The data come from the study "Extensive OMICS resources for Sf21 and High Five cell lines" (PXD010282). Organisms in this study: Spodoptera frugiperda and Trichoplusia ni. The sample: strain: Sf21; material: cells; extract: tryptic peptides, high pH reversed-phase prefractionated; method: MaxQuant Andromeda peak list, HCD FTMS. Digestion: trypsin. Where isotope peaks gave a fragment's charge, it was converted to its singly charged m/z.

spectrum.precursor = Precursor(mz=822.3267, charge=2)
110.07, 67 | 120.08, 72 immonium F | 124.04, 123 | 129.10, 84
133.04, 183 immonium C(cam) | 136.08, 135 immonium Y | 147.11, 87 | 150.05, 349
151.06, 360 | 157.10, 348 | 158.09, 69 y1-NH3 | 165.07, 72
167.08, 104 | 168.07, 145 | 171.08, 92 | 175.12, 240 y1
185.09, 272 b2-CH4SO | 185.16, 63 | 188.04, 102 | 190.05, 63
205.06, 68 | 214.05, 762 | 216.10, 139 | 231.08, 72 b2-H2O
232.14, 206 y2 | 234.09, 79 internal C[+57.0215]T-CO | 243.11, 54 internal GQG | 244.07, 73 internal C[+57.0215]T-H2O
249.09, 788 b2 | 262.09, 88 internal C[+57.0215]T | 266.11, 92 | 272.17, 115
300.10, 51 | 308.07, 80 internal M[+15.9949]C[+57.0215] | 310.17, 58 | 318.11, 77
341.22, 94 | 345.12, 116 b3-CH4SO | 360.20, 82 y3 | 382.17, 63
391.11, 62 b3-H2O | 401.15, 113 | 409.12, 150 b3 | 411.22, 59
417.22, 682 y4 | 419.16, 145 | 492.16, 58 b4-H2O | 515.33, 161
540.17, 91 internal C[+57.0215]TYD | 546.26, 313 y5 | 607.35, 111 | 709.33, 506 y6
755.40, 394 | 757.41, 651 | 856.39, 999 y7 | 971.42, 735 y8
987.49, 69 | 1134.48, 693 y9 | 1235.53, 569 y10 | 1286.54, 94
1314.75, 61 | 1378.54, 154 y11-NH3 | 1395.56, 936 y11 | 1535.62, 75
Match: TM[+15.9949]C[+57.0215]TYDFYEGQGR [very strong]
Formula: C69H98N18O25S2; Calculated monoisotopic mass: 1642.6392 Da; Observed mass: 1642.639 Da